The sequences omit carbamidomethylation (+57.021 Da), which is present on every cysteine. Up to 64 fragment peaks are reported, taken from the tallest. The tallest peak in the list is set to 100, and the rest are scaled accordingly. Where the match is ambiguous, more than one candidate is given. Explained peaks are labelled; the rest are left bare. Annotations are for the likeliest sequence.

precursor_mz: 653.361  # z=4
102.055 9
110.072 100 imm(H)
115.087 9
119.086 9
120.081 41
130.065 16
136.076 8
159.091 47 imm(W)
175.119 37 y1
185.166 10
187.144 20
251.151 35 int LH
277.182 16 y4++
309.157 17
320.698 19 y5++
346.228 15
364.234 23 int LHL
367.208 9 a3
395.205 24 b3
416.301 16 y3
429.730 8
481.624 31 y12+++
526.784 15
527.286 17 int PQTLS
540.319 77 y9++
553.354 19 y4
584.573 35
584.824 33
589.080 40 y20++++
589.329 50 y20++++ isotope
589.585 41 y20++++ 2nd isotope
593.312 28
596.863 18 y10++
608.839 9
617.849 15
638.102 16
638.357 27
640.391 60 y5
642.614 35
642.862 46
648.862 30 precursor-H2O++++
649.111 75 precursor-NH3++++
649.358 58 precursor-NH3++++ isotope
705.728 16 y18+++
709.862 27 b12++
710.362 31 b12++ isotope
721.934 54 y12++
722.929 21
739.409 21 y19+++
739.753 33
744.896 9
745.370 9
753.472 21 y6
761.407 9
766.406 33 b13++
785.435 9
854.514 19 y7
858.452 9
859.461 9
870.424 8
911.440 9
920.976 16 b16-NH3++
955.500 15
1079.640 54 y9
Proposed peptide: [Carbamyl]-TLHTTASNWLHLIPQTLSHLKR, probability 99%
PTMs: carbamylation on the N-terminus
Formula: C117H188N36O32
Bonds covered: 12 of 21
From protein: Cytoplasmic dynein 1 heavy chain 1 (DYNC1H1, Q14204)
Protein positions: 4379-4400
Observed mass: 2609.415 Da
Order not fixed by the main ion series: T1-L2, T5-L10, H11-L12, P14-Q15, L20-K21

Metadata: The sample was obtained from Homo sapiens. Conditions of this sample: strain: Jurkat; extract: K-GG peptide immunoprecipitation; method: SILAC triple labelling (light/medium/heavy), basic reversed-phase fractionation; fraction: basic reversed-phase fraction 7. The protease here was trypsin. Fragmentation technique: HCD.